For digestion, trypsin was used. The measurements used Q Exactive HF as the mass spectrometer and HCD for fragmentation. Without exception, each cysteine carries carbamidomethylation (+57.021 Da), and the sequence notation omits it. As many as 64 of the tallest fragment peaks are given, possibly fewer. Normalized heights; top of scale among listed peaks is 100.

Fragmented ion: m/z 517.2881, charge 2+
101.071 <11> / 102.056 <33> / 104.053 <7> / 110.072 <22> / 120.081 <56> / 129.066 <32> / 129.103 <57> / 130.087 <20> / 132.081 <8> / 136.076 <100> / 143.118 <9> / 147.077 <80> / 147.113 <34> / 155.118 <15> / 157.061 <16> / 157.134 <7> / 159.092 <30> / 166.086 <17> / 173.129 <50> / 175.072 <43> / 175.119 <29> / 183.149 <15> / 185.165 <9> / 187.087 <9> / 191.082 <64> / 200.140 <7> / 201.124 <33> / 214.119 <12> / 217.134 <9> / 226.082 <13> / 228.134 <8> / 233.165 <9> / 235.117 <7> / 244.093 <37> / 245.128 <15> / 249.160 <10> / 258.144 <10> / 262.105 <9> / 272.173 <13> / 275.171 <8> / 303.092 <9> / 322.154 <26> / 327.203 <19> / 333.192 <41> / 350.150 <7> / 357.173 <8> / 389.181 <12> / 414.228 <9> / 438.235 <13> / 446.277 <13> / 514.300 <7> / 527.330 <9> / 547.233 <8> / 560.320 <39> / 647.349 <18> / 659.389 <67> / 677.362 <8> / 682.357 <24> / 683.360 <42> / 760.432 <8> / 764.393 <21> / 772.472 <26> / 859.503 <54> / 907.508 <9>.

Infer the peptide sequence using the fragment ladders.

The precursor is at m/z 517.2881, its charge is 2+, and its neutral mass is 1032.562 Da.

Starting from water plus a proton (19.018), the y series reads from the C-terminus:
y1 147.113: +128.095 = K
y2 333.192: +186.079 = W
y3 446.277: +113.085 = L/I
y4 560.320: +114.043 = N
y5 659.389: +99.069 = V
y6 772.472: +113.083 = L/I
y7 859.503: +87.031 = S
Whole peptide (MH+) minus the last y ion: 174.07 = maybe S + S

With a proton (1.007) as the starting point, the b ladder from the N-terminus reads:
b2 175.072: +174.065 = maybe S + S
b3 262.105: +87.033 = S

Combined: <174.065>SLVNLWK. These steps give only the mass of each gap. L is written for L/I.

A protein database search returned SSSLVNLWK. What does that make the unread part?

174.065 Da is SS, whose residues add up to 174.064.
Its calculated mass is 1032.560 Da, and the precursor gives 1032.562.

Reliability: confident, 99%
Peak labels: 129.103 y1-H2O | 130.087 y1-NH3 | 147.077 a2 | 147.113 y1 | 157.061 b2-H2O | 159.092 imm W | 175.072 b2 | 244.093 b3-H2O | 262.105 b3 | 327.203 int(LVN) | 333.192 y2 | 357.173 b4-H2O | 446.277 y3 | 560.320 y4 | 659.389 y5 | 772.472 y6 | 859.503 y7